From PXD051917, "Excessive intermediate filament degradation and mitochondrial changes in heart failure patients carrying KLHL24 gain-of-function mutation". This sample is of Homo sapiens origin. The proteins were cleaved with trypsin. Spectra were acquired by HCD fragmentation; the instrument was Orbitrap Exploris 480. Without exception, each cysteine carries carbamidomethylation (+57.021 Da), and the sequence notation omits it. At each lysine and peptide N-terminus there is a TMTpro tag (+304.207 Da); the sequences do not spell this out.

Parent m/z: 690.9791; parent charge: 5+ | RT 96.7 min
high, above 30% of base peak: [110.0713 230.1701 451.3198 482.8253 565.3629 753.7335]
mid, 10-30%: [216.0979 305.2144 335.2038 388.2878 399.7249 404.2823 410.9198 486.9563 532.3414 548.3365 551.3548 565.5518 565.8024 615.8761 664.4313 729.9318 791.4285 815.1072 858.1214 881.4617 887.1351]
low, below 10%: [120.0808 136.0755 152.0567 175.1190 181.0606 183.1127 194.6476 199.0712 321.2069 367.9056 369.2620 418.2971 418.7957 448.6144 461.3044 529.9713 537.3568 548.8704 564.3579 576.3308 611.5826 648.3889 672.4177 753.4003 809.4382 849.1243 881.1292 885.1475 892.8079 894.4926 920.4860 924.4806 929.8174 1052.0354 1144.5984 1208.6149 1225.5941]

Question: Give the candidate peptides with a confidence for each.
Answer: KVQHELDEAEERADIAESQVNK
Match probability: 99%
Could also be: none in contention

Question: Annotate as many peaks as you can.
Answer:
110.0713: H immonium
216.0979: SQ internal
305.2144: cleaved tag
367.9056: b4³⁺
369.2620: b1²⁺
410.9198: b5³⁺
418.7957: b2²⁺
448.6144: b6³⁺
451.3198: y1
482.8253: b3²⁺
486.9563: b7³⁺
529.9713: b8³⁺
548.3365: y2-NH3
551.3548: b4²⁺
565.3629: y2
615.8761: b5²⁺
664.4313: y3
672.4177: b6²⁺
729.9318: b7²⁺
753.7335: b14³⁺
791.4285: b15³⁺
815.1072: b16³⁺
858.1214: b17³⁺
887.1351: b18³⁺
894.4926: b10²⁺
929.8174: b19³⁺